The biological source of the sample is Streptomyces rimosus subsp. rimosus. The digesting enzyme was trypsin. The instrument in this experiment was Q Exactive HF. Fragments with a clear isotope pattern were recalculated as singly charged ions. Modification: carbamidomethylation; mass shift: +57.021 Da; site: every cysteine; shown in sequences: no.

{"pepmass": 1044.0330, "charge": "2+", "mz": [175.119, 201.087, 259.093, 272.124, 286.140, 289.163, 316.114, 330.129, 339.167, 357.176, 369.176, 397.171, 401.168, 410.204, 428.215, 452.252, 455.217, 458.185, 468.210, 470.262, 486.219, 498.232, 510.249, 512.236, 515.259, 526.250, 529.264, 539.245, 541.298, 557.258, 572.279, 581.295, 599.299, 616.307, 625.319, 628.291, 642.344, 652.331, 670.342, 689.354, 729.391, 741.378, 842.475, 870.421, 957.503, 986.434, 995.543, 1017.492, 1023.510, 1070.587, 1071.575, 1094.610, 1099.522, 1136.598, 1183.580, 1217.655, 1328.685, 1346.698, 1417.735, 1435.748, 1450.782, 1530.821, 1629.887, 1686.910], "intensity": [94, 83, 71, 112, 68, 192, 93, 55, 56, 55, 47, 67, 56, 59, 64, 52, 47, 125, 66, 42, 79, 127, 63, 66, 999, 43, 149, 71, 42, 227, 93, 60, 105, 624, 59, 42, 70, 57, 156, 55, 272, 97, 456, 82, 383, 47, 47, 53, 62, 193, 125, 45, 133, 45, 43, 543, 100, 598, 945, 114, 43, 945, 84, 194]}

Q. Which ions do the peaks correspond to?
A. y(1) 175.119, y(2) 289.163, y(4) 515.259, y(5) 616.307, y(6) 729.391, y(7) 842.475, y(8) 957.503, y(9) 1070.587, y(10) 1217.655, y(11) 1346.698, y(12) 1417.735, y(13) 1530.821, y(14) 1629.887, y(15) 1686.910, b(3) 272.124, b(4) 401.168, b(5) 458.185, b(6) 557.258, b(7) 670.342, b(8) 741.378, b(9) 870.421, b(10) 1017.492, y(4)-NH3 498.232, y(11)-H2O 1328.685, b(6)-H2O 539.245, b(7)-H2O 652.331, a(6) 529.264, a(7) 642.344, int AE 201.087, int EE 259.093, int EGV 286.140, int EEG 316.114, int AEE 330.129

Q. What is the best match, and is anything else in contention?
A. AAEEGVLAEFLDLLTPENR (confidence 99%)

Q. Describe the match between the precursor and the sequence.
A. The error is -3.3 ppm, given a calculated m/z of 1044.0364.

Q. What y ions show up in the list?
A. y1, y2, y4, y5, y6, y7, y8, y9, y10, y11, y12, y13, y14 and y15.